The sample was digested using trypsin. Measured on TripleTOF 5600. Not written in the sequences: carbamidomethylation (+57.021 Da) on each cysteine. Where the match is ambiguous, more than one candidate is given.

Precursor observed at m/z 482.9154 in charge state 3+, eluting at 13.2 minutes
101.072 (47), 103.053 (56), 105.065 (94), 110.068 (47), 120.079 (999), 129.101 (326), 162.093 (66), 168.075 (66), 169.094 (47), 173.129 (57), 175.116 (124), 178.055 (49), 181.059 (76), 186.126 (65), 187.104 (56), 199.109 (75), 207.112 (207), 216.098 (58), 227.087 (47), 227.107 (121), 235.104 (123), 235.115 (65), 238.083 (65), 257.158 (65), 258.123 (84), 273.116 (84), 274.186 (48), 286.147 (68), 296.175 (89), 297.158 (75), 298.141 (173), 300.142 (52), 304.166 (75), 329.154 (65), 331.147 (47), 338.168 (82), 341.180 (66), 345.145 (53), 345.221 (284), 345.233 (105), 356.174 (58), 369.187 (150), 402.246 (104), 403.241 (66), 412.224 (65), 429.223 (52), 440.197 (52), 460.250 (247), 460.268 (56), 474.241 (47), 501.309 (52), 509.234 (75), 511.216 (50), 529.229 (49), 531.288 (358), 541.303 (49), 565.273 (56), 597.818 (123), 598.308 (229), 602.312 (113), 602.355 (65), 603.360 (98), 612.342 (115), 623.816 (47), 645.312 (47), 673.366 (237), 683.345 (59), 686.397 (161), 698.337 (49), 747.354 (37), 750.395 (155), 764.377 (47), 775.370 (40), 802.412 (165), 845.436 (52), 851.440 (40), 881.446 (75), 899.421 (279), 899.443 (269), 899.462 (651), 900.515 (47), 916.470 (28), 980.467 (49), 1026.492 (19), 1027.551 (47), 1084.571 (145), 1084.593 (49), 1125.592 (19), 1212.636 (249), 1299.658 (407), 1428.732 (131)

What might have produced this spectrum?
FSQGKPEAAADAVR (prob. 0.99)

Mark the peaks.
101.072 = imm. Q | 120.079 = imm. F | 175.116 = y1 | 207.112 = a2 | 216.098 = int SQ | 235.104 = b2 | 257.158 = y2-NH3 | 274.186 = y2 | 298.141 = int PEA | 345.221 = y3 | 460.250 = y4 | 531.288 = y5 | 597.818 = y12-H2O 2+ | 598.308 = y12-NH3 2+ | 673.366 = y7 | 802.412 = y8 | 881.446 = y9-H2O | 899.421 = b9-NH3 | 899.462 = y9 | 916.470 = b9 | 1027.551 = y10 | 1084.571 = y11 | 1212.636 = y12 | 1299.658 = y13

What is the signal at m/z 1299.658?
Peak m/z 1299.658 -> y13: the last 13 residues (SQGKPEAAADAVR), charge 1+.

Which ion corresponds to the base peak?
m/z: 120.079 | Ion: imm. F | Description: the immonium ion of phenylalanine

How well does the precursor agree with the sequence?
m/z (calc) = 482.9160; error = -1.3 ppm.